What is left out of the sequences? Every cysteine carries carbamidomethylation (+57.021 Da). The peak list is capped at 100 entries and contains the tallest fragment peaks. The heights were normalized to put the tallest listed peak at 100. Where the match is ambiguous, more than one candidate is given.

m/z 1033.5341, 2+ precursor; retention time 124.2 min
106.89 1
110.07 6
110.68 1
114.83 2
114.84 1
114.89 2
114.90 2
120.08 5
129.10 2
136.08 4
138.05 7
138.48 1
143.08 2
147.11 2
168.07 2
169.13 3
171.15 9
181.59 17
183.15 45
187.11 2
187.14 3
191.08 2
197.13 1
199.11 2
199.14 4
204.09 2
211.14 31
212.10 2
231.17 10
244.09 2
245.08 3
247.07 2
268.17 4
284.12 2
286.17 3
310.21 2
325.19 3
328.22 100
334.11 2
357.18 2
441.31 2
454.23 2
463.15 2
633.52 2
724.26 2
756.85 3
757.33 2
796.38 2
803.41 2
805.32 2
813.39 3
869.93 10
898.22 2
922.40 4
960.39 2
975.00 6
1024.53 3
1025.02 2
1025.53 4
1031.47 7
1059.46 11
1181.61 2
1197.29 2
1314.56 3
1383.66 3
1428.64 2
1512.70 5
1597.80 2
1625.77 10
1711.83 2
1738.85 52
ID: VVSMDENFHPLNELIPLV (confidence 99%)
Molecular formula: C94H148N22O28S
Calculated mass: 2065.0554 Da
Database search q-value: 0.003
Protein match: Alpha-2-macroglobulin (A2M, P01023)
Measured neutral mass: 2065.054 Da
Order not fixed by the main ion series: M4-F8, P10-N12
Peak annotations: 328.22 [y3] | 1738.85 [b15] | 183.15 [internal-PL-28] | 211.14 [internal-PL] | 1059.46 [b9] | 869.93 [b15(2+)] | 1625.77 [b14] | 231.17 [y2] | 171.15 [a2] | 1031.47 [a9] | 975.00 [b17(2+)] | 110.07 [imm. H] | 120.08 [imm. F] | 1512.70 [b13] | 199.14 [b2] | 922.40 [b8] | 268.17 [b3-18] | 1024.53 [parent-18(2+)] | 756.85 [b13(2+)] | 813.39 [b14(2+)] | 286.17 [b3] | 1383.66 [b12] | 245.08 [internal-DE] | 325.19 [internal-PLN] | 1025.02 [parent-17(2+)] | 441.31 [y4] | 357.18 [internal-LNE] | 334.11 [internal-SMD] | 187.11 [internal-VS] | 310.21 [y3-18] | 244.09 [internal-EN] | 454.23 [internal-PLNE] | 463.15 [internal-SMDE]

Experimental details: Sample species: Homo sapiens. Recorded for this sample: material: sural nerve tissue, fresh frozen; extract: RIPA buffer then 8 M urea, Bullet Blender; dose: 4700 µg tissue. For digestion, trypsin was used. Instrument: Orbitrap Eclipse (fragmentation by HCD).